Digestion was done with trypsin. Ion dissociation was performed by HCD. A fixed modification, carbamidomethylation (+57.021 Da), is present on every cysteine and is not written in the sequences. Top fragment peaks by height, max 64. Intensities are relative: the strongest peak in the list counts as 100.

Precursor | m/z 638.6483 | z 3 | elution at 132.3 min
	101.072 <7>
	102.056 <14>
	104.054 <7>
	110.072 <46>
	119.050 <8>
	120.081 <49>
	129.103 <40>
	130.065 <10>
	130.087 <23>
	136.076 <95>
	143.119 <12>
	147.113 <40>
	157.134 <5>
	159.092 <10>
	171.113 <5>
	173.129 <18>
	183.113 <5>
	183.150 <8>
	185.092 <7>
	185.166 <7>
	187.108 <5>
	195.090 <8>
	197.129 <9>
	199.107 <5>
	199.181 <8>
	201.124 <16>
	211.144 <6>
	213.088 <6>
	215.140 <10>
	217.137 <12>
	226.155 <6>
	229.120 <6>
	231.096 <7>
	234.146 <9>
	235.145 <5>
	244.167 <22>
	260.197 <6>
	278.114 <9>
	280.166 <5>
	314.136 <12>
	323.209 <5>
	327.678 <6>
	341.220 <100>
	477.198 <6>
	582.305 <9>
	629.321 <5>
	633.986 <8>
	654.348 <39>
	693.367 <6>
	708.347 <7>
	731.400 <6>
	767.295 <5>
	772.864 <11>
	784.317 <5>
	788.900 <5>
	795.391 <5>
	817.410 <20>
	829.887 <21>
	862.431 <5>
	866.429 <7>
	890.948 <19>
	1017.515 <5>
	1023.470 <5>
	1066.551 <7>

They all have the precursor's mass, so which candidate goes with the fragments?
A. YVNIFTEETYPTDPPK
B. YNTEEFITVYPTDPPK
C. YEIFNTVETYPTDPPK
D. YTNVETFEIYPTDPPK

The answer is B, YNTEEFITVYPTDPPK.

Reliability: confident, 99%
Labelled peaks: imm. E (102.056) | imm. F (120.081) | y1-H2O+ (129.103) | y1-NH3+ (130.087) | imm. Y (136.076) | y1+ (147.113) | y3++ (171.113) | TV-CO internal (173.129) | TV-H2O internal (183.113) | DP-CO internal (185.092) | IT-H2O internal (197.129) | PT internal (199.107) | TV internal (201.124) | DP internal (213.088) | IT internal (215.140) | y2-H2O+ (226.155) | TE internal (231.096) | y2+ (244.167) | b2+ (278.114) | PTD internal (314.136) | y3-H2O+ (323.209) | y6++ (327.678) | y3+ (341.220) | YPTD internal (477.198) | y6+ (654.348) | b6-NH3+ (767.295) | b6+ (784.317) | y7+ (817.410)